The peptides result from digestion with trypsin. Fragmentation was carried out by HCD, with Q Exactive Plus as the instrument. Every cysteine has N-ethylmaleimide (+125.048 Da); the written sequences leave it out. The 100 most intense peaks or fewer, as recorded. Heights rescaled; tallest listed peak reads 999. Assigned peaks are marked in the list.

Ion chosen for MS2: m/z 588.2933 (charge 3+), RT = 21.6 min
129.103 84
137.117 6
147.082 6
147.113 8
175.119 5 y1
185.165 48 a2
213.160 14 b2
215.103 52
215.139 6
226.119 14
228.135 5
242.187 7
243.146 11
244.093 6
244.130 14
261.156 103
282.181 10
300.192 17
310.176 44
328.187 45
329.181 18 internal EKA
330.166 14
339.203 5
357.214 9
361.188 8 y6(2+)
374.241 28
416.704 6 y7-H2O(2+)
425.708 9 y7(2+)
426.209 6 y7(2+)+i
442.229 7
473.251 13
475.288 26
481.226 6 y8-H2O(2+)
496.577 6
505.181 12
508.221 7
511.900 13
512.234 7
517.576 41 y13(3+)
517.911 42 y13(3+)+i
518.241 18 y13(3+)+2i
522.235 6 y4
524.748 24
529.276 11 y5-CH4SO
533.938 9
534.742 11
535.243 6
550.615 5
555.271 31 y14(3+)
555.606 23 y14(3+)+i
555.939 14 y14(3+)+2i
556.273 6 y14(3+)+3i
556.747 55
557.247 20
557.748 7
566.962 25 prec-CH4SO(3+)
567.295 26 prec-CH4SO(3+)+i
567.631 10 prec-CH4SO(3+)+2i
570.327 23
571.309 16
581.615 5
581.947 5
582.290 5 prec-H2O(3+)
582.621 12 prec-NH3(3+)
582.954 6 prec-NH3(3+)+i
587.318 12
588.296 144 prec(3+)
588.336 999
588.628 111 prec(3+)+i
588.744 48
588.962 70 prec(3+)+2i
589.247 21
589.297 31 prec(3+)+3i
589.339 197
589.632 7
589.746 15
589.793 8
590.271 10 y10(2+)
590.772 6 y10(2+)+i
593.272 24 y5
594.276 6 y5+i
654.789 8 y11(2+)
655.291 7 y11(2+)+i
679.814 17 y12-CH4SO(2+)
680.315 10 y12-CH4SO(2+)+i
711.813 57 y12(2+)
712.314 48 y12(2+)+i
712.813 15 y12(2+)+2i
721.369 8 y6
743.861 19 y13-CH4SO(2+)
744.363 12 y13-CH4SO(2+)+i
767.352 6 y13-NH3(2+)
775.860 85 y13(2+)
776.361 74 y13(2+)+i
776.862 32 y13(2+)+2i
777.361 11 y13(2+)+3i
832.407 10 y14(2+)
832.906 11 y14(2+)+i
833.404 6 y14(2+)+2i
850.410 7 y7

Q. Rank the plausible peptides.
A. VLKNEAQ[Deamidated]EEKAEM[Oxidation]AR (confidence 99%)